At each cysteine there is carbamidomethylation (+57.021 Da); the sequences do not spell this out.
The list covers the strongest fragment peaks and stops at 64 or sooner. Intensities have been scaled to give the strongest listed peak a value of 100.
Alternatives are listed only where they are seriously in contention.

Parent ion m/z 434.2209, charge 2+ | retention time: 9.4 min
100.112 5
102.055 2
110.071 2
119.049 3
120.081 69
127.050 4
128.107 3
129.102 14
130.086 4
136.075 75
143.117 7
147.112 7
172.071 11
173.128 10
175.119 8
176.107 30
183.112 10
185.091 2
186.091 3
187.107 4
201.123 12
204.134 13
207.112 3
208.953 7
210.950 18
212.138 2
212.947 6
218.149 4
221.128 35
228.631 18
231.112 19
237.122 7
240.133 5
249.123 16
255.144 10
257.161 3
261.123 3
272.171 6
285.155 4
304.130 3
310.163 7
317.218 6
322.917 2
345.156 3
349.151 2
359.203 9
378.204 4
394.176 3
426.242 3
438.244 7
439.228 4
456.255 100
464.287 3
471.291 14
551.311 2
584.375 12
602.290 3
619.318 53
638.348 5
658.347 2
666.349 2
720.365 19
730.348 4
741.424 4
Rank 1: FTYPSPR
Confidence: very high
PTMs: none | Mass error: -1.6 ppm | Matched intensity: 63% | Bond coverage: 6 of 6 | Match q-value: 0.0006 | Measured neutral mass: 866.427 Da | Residues whose order the peaks leave open: none
Labelled peaks: 175.119 y1 | 272.171 y2 | 359.203 y3 | 456.255 y4 | 228.631 y4^2+ | 619.318 y5 | 310.163 y5^2+ | 720.365 y6 | 249.123 b2 | 255.144 y2-17 | 438.244 y4-18 | 439.228 y4-17 | 602.290 y5-17 | 231.112 b2-18 | 394.176 b3-18 | 221.128 a2 | 185.091 int PS | 261.123 int YP | 120.081 imm F | 136.075 imm Y

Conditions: Organisms in this study: Dictyostelium discoideum and Salmonella enterica subsp. enterica serovar Typhimurium str. 14028S. The peptides result from digestion with trypsin. MS2 spectra: HCD, acquired on Q Exactive.